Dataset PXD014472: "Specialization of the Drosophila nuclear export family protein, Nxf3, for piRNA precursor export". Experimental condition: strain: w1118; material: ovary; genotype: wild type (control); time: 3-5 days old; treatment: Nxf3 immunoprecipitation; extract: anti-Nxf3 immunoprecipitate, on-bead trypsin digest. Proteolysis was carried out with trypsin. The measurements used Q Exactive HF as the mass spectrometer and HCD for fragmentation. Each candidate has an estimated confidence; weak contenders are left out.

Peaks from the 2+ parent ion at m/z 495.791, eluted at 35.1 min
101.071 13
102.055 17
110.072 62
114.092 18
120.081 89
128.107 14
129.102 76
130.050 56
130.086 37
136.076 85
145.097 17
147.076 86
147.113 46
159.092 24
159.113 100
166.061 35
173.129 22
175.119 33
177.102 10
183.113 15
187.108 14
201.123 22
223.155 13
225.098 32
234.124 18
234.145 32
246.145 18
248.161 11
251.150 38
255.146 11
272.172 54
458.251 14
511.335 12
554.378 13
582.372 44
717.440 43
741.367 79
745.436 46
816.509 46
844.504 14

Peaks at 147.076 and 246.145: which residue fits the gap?
The gap comes to 99.069. The residue that fits is valine (V), residue mass 99.068.

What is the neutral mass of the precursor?
Using (m/z − 1.00728) × 2, the mass is 989.567 Da.

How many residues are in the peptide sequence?
The peptide has 8 residues.

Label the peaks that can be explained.
147.08 is y1, 246.15 is y2, 511.34 is b4, 582.37 is b5, 745.44 is b6, 844.50 is b7, 130.05 is y1-NH3, 554.38 is a5, 717.44 is a6, 816.51 is a7, 101.07 is Q immonium, 136.08 is Y immonium

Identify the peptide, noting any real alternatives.
RLIQAYVQ - 98%

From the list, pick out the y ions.
y1 and y2.

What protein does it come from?
Vitellogenin-3 (Yp3, P06607), residues 143 to 150; number of other genes with the same peptide: 1.

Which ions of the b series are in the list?
b4, b5, b6 and b7.